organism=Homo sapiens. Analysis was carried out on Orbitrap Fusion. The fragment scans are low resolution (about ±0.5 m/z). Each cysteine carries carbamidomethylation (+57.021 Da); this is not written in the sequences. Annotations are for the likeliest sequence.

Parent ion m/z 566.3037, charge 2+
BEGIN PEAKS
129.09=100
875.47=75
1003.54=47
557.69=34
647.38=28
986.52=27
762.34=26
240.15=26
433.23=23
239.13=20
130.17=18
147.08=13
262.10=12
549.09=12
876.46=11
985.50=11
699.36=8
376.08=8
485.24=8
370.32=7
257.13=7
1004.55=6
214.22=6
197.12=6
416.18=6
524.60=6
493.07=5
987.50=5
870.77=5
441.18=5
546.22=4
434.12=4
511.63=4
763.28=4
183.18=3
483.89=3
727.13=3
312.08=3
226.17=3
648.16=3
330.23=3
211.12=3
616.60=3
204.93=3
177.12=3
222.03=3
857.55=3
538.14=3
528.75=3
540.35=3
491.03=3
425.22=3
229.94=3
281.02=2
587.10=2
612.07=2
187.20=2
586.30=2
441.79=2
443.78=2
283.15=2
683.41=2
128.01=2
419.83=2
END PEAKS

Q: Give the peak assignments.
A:
| m/z | ion |
|---|---|
| 147.08 | y1 |
| 262.10 | y2 |
| 376.08 | y3 |
| 433.23 | y4 |
| 546.22 | y5 |
| 647.38 | y6 |
| 762.34 | y7 |
| 875.47 | y8 |
| 1003.54 | y9 |
| 257.13 | b2 |
| 370.32 | b3 |
| 485.24 | b4 |
| 586.30 | b5 |
| 699.36 | b6 |
| 985.50 | b9 |
| 129.09 | y1-H2O |
| 416.18 | y4-NH3 |
| 986.52 | y9-NH3 |
| 239.13 | b2-H2O |
| 240.15 | b2-NH3 |
| 557.69 | parent-H2O++ |
| 434.12 | y4 isotope |
| 763.28 | y7 isotope |
| 876.46 | y8 isotope |
| 987.50 | y9-NH3 isotope |
| 1004.55 | y9 isotope |

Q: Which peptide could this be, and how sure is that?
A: KQLDTLGNDK
How sure: 90%
Close rivals: KKLY[Phospho]QIMK [5%]

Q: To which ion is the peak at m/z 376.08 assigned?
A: The ion y3 accounts for m/z 376.08: the last 3 residues (NDK), charge 1+.